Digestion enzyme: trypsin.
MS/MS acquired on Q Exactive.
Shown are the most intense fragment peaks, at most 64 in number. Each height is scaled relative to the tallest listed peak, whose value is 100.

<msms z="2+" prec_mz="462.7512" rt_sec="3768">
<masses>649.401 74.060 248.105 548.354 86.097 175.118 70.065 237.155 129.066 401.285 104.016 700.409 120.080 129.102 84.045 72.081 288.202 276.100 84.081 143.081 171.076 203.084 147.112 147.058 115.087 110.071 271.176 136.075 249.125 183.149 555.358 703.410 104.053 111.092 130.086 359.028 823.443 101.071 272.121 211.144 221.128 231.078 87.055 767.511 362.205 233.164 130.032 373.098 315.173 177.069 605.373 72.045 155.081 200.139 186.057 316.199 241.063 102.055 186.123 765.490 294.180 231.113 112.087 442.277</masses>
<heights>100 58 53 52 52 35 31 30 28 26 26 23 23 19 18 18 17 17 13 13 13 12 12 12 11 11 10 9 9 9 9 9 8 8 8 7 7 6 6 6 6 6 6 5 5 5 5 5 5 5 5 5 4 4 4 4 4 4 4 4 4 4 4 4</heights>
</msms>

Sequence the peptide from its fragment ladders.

Charge 2+ and m/z 462.7512 put the neutral mass of the precursor at 923.488 Da.

y ions read from the C-terminal end; the starting point is water plus a proton (19.018):
y1 175.118: +156.100 = R
y2 288.202: +113.084 = L/I
y3 401.285: +113.083 = L/I
y4 548.354: +147.069 = F
y5 649.401: +101.047 = T
y6 823.443: +174.042 = C(+71.04)
Remaining mass between the last y ion and MH+: 101.05 = T

The matched peptide is TC[+71.0371]TFILR, calculated mass 923.490 Da. The masses do not tell L from I, so that choice is not read from the ladders.

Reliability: 99%
Matched peaks:
a1: 74.06
imm(L/I): 86.10
imm(R-NH3): 112.09
imm(F): 120.08
y1: 175.12
a2: 248.11
y2-NH3: 271.18
b2: 276.10
y2: 288.20
y5-H2O 2+: 316.20
int TFI: 362.21
y3: 401.29
y4: 548.35
y5: 649.40
y6: 823.44